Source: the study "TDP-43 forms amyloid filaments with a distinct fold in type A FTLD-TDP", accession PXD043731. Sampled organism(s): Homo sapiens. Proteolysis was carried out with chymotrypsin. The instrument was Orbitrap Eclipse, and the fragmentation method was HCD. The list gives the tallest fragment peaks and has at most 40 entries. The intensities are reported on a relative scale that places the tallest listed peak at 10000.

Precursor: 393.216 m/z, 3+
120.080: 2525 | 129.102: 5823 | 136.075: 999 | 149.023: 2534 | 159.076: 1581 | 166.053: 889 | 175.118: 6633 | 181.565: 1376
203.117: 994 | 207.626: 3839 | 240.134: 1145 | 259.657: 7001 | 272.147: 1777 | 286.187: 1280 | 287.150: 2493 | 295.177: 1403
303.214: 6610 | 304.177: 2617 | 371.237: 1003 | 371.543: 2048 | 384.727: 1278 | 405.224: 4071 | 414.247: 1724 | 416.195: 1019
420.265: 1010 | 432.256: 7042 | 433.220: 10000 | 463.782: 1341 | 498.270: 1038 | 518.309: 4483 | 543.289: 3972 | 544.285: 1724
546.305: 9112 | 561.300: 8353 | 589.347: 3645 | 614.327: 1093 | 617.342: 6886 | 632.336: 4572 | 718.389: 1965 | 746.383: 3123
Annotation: immonium F = 120.080 | y1 = 175.118 | y3-18^2 = 207.626 | y4-18^2 = 272.147 | y2-17 = 286.187 | b2-17 = 287.150 | y2 = 303.214 | b2 = 304.177 | a3 = 405.224 | y3-18 = 414.247 | b3-17 = 416.195 | y3 = 432.256 | b3 = 433.220 | a4 = 518.309 | y4-18 = 543.289 | b4 = 546.305 | y4 = 561.300 | a5 = 589.347 | y5-18 = 614.327 | b5 = 617.342 | y5 = 632.336 | a6 = 718.389 | b6 = 746.383
Shortlist: {"FRELAEEKR": "99%"}
Mods: none
Formula: C51H84N16O16
Intensity explained: 75%
Cleavages seen: 7 of 8
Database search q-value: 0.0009
From protein: Ferritin light chain (FTL, P02792)
Residues: 52-60
Protein's organism: Homo sapiens
Precursor neutral mass: 1176.626 Da
Termini: one end was not made by the enzyme
Stretches of unproven order: F1-R2